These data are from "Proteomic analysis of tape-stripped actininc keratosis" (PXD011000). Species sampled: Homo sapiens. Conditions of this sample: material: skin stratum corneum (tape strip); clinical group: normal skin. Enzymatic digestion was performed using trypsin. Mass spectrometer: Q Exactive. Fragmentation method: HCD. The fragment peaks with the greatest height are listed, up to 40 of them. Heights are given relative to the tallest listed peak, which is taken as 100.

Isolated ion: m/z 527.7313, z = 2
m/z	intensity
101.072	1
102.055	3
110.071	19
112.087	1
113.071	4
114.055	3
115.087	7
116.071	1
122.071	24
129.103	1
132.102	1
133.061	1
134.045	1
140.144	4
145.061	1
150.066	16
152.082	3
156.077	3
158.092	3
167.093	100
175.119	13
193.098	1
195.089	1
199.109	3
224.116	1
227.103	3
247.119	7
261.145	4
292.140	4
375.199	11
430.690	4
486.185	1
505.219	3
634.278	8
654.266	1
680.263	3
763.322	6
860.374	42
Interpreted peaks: 175.119 [y1 +R], 375.199 [y3 +AE], 634.278 [y6 +GSD], 763.322 [y7 +E], 860.374 [y8 +P], 430.690 [y8++], 195.089 [b1 +(cam)-H], 292.140 [b2 +P], 680.263 [b6], 158.092 [y1-NH3], 167.093 [a1], 145.061 [internal GS], 199.109 [internal PE-CO], 227.103 [internal PE], 486.185 [internal PEGSD], 102.055 [Imm-E], 110.071 [Imm-H], 112.087 [Imm-R-NH3]
First choice: (cam)-HPEGSDAER [about even] / H(cam)PEGSDAER [less likely]
Species: Homo sapiens
Neutral mass: 1053.448 Da